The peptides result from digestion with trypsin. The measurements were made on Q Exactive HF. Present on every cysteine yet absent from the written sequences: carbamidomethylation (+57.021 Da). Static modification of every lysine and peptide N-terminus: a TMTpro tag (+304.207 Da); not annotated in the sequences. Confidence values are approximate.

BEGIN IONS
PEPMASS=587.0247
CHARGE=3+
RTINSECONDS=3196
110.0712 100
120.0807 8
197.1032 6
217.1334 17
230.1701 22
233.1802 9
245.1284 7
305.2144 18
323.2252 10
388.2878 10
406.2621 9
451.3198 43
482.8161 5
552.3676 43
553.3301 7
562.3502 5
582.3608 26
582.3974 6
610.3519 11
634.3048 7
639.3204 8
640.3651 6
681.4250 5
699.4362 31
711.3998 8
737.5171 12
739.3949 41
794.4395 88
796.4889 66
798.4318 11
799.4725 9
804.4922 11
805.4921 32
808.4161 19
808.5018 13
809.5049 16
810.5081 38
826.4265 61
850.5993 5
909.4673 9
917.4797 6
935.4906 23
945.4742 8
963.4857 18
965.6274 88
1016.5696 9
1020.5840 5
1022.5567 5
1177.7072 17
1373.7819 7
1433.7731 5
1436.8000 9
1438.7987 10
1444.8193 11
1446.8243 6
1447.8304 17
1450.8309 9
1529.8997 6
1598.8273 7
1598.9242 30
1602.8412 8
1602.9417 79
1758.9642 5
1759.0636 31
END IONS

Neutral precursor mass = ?
The neutral mass is 1758.052 Da, from (m/z − 1.00728) × 3.

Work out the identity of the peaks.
{"y1": 451.3198, "y2": 582.3608, "y4": 794.4395, "y5": 909.4673, "y6": 1022.5567, "b1": 737.5171, "b2": 850.5993, "b3": 965.6274, "b5": 1177.7072, "prec": 1759.0636, "intact tag": 305.2144}

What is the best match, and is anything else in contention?
1. KIDPN(deam)MK (prob. 95%)

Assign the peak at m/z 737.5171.
m/z 737.5171 is identified as b1, representing the first residue (K), charge 1+.

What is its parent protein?
Cytoplasmic dynein 1 light intermediate chain 1 (Dync1li1, Q9QXU8), residues 429 to 435.

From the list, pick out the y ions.
y1, y2, y4, y5 and y6.

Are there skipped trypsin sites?
Cleavage was missed after K1, for a total of 1.